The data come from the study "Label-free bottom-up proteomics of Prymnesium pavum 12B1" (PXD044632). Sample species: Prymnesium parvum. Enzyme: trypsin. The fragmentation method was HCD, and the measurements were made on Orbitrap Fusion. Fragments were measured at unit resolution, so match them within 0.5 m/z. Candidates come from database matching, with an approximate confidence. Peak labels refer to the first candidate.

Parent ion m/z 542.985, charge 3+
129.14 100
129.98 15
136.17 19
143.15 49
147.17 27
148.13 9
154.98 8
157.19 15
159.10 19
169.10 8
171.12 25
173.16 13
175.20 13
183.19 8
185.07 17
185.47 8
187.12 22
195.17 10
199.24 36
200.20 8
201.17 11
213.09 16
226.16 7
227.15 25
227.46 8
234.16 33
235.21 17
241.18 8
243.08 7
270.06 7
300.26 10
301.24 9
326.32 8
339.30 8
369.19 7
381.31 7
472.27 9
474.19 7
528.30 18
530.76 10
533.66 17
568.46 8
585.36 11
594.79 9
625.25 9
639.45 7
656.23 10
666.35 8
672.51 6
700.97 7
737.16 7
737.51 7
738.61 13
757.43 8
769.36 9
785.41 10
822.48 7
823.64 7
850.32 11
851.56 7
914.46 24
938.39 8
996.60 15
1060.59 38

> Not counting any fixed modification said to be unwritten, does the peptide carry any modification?
Yes, this peptide has oxidation on M9.

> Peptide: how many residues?
Length: 14 residues.

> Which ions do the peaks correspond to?
129.14 y(1)-H2O; 147.17 y(1); 195.17 y(3)^2; 199.24 a(2); 227.15 b(2); 326.32 b(3); 530.76 y(9)^2; 594.79 y(10)^2; 700.97 y(12)^2; 757.43 y(13)^2; 850.32 y(7); 1060.59 y(9)

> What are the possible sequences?
LLVLKPLNM(+15.99)EALEK [0.99]